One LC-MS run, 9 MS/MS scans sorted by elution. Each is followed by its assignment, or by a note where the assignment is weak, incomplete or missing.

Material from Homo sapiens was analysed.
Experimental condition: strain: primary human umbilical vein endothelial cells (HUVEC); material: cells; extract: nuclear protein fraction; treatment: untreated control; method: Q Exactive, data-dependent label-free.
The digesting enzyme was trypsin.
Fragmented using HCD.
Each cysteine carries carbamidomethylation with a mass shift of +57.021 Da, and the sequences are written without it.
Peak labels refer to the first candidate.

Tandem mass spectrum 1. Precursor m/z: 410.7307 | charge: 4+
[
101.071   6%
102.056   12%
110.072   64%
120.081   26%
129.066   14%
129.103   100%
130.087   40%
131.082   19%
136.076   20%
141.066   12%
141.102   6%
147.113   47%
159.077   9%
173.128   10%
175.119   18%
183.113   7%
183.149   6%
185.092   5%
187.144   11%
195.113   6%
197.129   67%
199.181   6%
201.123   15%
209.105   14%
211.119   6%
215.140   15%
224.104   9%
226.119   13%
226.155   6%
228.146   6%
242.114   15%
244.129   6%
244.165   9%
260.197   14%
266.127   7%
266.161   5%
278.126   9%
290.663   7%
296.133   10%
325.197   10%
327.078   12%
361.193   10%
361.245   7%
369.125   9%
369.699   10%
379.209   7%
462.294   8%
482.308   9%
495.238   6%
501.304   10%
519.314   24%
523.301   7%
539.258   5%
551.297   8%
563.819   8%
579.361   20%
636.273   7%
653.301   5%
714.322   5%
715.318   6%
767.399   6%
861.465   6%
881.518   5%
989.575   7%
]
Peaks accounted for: 147.11 (y1 +K), 260.20 (y2 +I), 361.25 (y3 +T), 462.29 (y4 +T), 519.31 (y5 +G), 861.47 (y8 +DNL), 989.58 (y9 +K), 563.82 (y10²⁺ +H), 129.10 (y1-H2O), 130.09 (y1-NH3), 501.30 (y5-H2O), 102.06 (a1), 215.14 (a2), 110.07 (H immonium)
Shortlist: {"ELLSAHKDNLGTTIK": "firm"}

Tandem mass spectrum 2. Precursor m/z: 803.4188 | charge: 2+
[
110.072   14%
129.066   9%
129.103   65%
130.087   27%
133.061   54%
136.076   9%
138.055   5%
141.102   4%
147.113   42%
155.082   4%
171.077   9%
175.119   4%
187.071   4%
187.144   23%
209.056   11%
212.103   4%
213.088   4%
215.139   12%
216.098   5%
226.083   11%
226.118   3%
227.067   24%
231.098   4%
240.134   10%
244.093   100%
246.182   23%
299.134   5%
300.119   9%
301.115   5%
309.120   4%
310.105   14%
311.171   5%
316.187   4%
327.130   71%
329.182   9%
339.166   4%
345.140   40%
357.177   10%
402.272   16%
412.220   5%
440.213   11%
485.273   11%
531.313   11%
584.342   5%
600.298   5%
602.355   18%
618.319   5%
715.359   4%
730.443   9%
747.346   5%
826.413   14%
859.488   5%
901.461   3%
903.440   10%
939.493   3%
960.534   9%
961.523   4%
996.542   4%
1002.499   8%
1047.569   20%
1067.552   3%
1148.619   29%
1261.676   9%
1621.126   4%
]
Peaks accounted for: 147.11 (y1 +K), 246.18 (y2 +V), 402.27 (y4 +GV), 531.31 (y5 +E), 602.36 (y6 +A), 730.44 (y7 +K), 859.49 (y8 +E), 960.53 (y9 +T), 1047.57 (y10 +S), 1148.62 (y11 +T), 244.09 (b2 +N[Deamidated]Q), 345.14 (b3 +T), 747.35 (b7), 129.10 (y1-H2O), 130.09 (y1-NH3), 584.34 (y6-H2O), 226.08 (b2-H2O), 227.07 (b2-NH3), 327.13 (b3-H2O), 440.21 (b4-H2O), 216.10 (a2), 187.07 (int EG), 187.14 (int TL-CO), 213.09 (int TE-H2O), 215.14 (int TL), 231.10 (int TE), 311.17 (int EKA-H2O), 316.19 (int TLT), 329.18 (int EKA), 357.18 (int AEGV)
Shortlist: {"N[Deamidated]QTLTSTEKAEGVVK": "fair", "NQ[Deamidated]TLTSTEKAEGVVK": "speculative"}
The fragments leave the site open.

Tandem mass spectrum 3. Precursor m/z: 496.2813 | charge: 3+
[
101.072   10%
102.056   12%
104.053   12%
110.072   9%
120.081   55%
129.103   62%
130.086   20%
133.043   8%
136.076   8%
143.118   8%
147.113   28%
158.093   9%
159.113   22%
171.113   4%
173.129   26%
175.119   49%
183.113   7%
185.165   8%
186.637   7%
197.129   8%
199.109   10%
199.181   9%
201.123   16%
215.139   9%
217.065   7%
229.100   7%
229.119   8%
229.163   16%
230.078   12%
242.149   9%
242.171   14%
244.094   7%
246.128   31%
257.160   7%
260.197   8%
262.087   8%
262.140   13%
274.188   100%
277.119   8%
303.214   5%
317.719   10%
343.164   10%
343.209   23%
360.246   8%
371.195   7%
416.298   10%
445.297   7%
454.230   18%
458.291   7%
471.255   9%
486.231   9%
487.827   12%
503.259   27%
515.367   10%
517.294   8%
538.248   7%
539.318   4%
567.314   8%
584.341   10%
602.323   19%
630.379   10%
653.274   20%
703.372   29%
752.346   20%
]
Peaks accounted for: 175.12 (y1 +R), 274.19 (y2 +V), 503.26 (y4 +ND), 602.32 (y5 +V), 703.37 (y6 +T), 471.26 (b4), 584.34 (b5 +I), 158.09 (y1-NH3), 257.16 (y2-NH3), 486.23 (y4-NH3), 454.23 (b4-NH3), 567.31 (b5-NH3), 343.16 (int IDN)
Shortlist: {"KIDNISLTVNDVR": "firm"}

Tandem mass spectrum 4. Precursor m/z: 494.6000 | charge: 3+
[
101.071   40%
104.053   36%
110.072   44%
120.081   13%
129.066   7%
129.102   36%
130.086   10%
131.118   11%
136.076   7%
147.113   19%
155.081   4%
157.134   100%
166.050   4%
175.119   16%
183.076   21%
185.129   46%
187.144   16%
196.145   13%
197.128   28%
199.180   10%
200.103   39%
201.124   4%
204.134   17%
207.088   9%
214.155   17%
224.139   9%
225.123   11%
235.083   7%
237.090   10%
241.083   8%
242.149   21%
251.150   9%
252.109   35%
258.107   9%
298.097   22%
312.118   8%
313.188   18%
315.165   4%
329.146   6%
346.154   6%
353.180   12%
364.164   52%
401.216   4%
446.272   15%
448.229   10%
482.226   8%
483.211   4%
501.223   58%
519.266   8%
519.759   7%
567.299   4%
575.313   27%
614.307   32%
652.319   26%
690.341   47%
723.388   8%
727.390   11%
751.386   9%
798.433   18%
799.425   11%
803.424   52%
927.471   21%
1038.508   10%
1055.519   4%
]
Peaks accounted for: 147.11 (y1 +K), 204.13 (y2 +G), 364.16 (y3 +C), 501.22 (y4 +H), 614.31 (y5 +L), 727.39 (y6 +L), 798.43 (y7 +A), 927.47 (y8 +E), 185.13 (b2 +IA), 313.19 (b3 +Q), 129.10 (y1-H2O), 130.09 (y1-NH3), 346.15 (y3-H2O), 483.21 (y4-H2O), 1038.51 (y9-NH3), 519.27 (y9-H2O²⁺), 519.76 (y9-NH3²⁺), 157.13 (a2), 329.15 (int QEA), 101.07 (Q immonium), 110.07 (H immonium)
Shortlist: {"IAQLQEALLHCGK selected as M+1": "fair", "IAQLQ[Deamidated]EALLHCGK": "speculative"}

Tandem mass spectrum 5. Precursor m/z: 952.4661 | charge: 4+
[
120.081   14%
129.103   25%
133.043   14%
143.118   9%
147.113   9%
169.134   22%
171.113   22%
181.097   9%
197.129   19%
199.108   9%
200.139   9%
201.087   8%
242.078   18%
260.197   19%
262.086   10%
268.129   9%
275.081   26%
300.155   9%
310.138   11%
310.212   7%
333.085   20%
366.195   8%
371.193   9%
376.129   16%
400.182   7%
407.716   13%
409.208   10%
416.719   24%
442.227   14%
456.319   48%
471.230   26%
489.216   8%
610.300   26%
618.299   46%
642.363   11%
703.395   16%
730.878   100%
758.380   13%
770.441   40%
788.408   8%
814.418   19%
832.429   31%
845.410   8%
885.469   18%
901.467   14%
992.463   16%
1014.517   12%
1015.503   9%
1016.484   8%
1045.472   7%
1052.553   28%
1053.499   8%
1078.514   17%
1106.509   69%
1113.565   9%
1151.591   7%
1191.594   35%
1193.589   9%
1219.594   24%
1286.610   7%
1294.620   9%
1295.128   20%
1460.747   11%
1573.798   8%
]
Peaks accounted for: 147.11 (y1 +K), 260.20 (y2 +I), 456.32 (y4 +PV), 770.44 (y7 +GQE), 885.47 (y8 +N[Deamidated]), 1014.52 (y9 +E), 1113.57 (y10 +V), 1294.62 (y24²⁺), 471.23 (b4), 618.30 (b5 +F), 366.20 (b6²⁺ +L), 832.43 (b7 +T), 416.72 (b7²⁺), 992.46 (b8 +C), 1106.51 (b9 +N), 1219.59 (b10 +I), 610.30 (b10²⁺), 845.41 (b15²⁺), 129.10 (y1-H2O), 814.42 (b7-H2O), 407.72 (b7-H2O²⁺), 1078.51 (a9), 1191.59 (a10), 169.13 (int PV-CO), 171.11 (int PT-CO), 181.10 (int PT-H2O), 197.13 (int PV), 199.11 (int PT), 201.09 (int AE), 262.09 (int TC), 275.08 (int CN), 310.21 (int PVI), 376.13 (int TCN), 400.18 (int PTSN), 489.22 (int LTCN), 120.08 (F immonium), 133.04 (C(cam) immonium), 1295.13 (y24²⁺ iso1)
Shortlist: {"RNAEFLTCNIPTSNASNNMVTTEKVEN[Deamidated]GQEPVIK": "good"}

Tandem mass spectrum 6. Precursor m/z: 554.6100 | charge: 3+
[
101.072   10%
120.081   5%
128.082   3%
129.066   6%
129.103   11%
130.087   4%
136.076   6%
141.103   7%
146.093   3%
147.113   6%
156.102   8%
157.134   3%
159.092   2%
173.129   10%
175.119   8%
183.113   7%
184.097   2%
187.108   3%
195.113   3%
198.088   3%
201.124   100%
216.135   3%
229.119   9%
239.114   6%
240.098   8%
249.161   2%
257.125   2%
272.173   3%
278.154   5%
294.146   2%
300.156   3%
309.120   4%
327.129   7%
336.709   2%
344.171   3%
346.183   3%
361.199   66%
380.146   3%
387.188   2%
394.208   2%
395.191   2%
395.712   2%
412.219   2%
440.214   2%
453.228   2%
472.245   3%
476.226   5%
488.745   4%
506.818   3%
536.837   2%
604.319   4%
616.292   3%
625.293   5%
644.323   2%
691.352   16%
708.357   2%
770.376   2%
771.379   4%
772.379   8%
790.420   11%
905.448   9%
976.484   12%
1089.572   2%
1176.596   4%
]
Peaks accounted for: 175.12 (y1 +R), 361.20 (y2 +W), 476.23 (y3 +D), 604.32 (y4 +K), 691.35 (y5 +S), 346.18 (y5²⁺), 790.42 (y6 +V), 395.71 (y6²⁺), 905.45 (y7 +D), 453.23 (y7²⁺), 976.48 (y8 +A), 488.75 (y8²⁺), 1089.57 (y9 +L), 1176.60 (y10 +S), 229.12 (b2 +DI), 344.17 (y2-NH3), 644.32 (y11-H2O²⁺), 708.36 (y12-H2O²⁺), 201.12 (a2), 187.11 (int VS), 216.14 (int SK), 300.16 (int LAD), 387.19 (int SLAD), 101.07 (Q immonium), 159.09 (W immonium)
Shortlist: {"DIQQ[Deamidated]SLADVSKDWR": "tentative", "DIQ[Deamidated]QSLADVSKDWR": "tentative"}
The fragments leave the site open.

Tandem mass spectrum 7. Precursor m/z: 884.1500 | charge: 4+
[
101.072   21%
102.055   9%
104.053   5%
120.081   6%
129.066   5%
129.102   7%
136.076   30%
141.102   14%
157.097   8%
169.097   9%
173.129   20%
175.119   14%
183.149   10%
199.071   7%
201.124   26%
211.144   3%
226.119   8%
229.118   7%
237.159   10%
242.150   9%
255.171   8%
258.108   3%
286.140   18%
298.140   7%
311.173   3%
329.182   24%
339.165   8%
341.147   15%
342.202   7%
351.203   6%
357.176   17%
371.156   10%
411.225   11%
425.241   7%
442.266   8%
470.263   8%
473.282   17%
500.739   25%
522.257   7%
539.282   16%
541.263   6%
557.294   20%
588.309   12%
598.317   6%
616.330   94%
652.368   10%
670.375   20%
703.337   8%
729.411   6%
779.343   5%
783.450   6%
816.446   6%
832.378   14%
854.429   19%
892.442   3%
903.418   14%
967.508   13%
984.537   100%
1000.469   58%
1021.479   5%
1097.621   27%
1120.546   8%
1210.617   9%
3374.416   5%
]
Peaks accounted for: 175.12 (y1 +R), 473.28 (y4 +NAI), 588.31 (y5 +D), 703.34 (y6 +D), 832.38 (y7 +E), 903.42 (y8 +A), 1000.47 (y9 +P), 500.74 (y9²⁺), 1210.62 (y11 +PL), 211.14 (b2 +IP), 541.26 (b5 +QDS), 854.43 (b8 +IAE), 967.51 (b9 +I), 183.15 (a2), 298.14 (int PAE), 341.15 (int PQD), 411.23 (int LPAE), 101.07 (Q immonium), 102.06 (E immonium), 104.05 (M immonium), 136.08 (Y immonium)
Shortlist: {"IPQDSIAEIYNQCEEQGMESPLPAEDDNAIR selected as M+1": "tentative", "IPQDSIAEIYN[Deamidated]QCEEQGMESPLPAEDDNAIR": "speculative", "IPQDSIAEIYNQCEEQ[Deamidated]GMESPLPAEDDNAIR": "speculative", "IPQDSIAEIYNQ[Deamidated]CEEQGMESPLPAEDDNAIR": "speculative"}

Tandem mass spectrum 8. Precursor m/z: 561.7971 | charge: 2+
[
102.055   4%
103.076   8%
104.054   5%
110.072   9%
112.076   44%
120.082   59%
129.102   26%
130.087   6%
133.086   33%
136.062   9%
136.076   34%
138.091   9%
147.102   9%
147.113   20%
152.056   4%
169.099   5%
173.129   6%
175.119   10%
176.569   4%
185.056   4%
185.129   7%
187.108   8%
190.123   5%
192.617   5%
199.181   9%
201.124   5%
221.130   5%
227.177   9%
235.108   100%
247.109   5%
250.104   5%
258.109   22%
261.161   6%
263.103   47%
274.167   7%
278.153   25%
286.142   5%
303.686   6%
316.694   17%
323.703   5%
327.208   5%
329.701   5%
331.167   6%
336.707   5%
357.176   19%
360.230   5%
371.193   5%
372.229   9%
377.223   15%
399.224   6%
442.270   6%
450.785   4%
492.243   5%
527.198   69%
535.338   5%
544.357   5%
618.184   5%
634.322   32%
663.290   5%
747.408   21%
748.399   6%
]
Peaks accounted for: 147.11 (y1 +K), 278.15 (y2 +M), 377.22 (y3 +V), 492.24 (y4 +D), 634.32 (y6 +AA), 747.41 (y7 +L), 263.10 (b2 +N[Deamidated]F), 129.10 (y1-H2O), 130.09 (y1-NH3), 235.11 (a2), 258.11 (int AAD), 286.14 (int ADV), 357.18 (int AADV), 371.19 (int LAAD), 104.05 (M immonium), 120.08 (F immonium)
Shortlist: {"N[Deamidated]FILAADVMK": "firm"}

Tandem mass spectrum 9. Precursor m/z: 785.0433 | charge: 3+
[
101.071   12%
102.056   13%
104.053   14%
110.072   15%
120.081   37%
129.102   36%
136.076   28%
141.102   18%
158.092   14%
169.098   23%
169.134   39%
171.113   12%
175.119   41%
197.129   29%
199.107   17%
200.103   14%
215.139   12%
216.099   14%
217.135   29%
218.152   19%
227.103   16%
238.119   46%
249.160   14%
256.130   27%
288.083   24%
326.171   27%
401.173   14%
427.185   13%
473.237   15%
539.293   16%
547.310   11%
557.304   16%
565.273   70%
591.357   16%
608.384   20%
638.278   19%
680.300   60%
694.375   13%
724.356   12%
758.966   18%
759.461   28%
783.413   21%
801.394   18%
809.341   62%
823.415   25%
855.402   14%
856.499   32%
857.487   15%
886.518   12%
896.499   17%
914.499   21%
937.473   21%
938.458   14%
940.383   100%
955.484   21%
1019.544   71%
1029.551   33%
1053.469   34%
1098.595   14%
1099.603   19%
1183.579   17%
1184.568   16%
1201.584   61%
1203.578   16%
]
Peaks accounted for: 175.12 (y1 +R), 565.27 (y4 +FNE), 680.30 (y5 +D), 809.34 (y6 +E), 940.38 (y7 +M), 1053.47 (y8 +I), 557.30 (b5), 1201.58 (b11), 158.09 (y1-NH3), 539.29 (b5-H2O), 783.41 (b7-H2O), 896.50 (b8-H2O), 1183.58 (b11-H2O), 1184.57 (b11-NH3), 102.06 (a1), 288.08 (int N[Deamidated]GD), 473.24 (int PFIN[Deamidated]), 104.05 (M immonium), 120.08 (F immonium)
Shortlist: {"ESAIRPFIN[Deamidated]GDVIMEDFNER": "firm"}